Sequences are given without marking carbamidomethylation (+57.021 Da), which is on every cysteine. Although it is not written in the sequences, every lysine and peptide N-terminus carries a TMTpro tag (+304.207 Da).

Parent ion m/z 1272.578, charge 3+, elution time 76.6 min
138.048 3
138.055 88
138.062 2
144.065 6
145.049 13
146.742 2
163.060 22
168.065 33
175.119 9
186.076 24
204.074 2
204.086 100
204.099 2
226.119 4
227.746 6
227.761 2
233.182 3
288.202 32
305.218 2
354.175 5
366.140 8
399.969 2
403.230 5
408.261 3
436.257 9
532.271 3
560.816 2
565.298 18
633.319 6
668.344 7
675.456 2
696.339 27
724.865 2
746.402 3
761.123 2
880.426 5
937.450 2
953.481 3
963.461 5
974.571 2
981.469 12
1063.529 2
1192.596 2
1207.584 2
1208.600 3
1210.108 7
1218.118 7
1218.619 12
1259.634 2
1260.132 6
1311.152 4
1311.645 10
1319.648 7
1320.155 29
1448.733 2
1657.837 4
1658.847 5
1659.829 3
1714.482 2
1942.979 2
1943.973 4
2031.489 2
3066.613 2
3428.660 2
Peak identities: 175.119 is y1, 288.202 is y2, 403.230 is y3, 532.271 is y4, 633.319 is y5, 746.402 is y6, 436.257 is b1, 565.298 is b2, 696.339 is b3, 880.426 is b5, 981.469 is b6, 963.461 is b6-H2O, 408.261 is a1, 668.344 is a3, 953.481 is a6, 138.055 is HexNAc fragment oxonium, 144.065 is HexNAc fragment oxonium, 168.065 is HexNAc-2H2O oxonium, 186.076 is HexNAc-H2O oxonium, 204.086 is HexNAc oxonium, 366.140 is HexHexNAc oxonium, 1218.118 is Y0^2+, 1319.648 is Y1^2+, 226.119 is int. PQ, 354.175 is int. PQQ, 1218.619 is Y0^2+ 13C, 1320.155 is Y1^2+ 13C
First choice: MEMPSTPQQLQN(+1378.48)LTEDIR selected as M+2
Confidence: 90%
Monoisotopic mass: 3812.6914 Da
Share of listed intensity explained: 77%
Species: Homo sapiens
Neutral mass: 3814.712 Da (M+2 peak)

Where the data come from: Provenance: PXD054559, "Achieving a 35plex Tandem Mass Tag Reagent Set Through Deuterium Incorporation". The sample originates from Homo sapiens. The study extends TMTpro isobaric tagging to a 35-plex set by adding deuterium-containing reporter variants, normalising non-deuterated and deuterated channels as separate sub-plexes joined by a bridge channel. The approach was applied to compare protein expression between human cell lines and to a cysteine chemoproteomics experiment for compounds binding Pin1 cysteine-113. The sample: material: cells. The peptides come from proteins digested with trypsin. Fragmentation was carried out by HCD.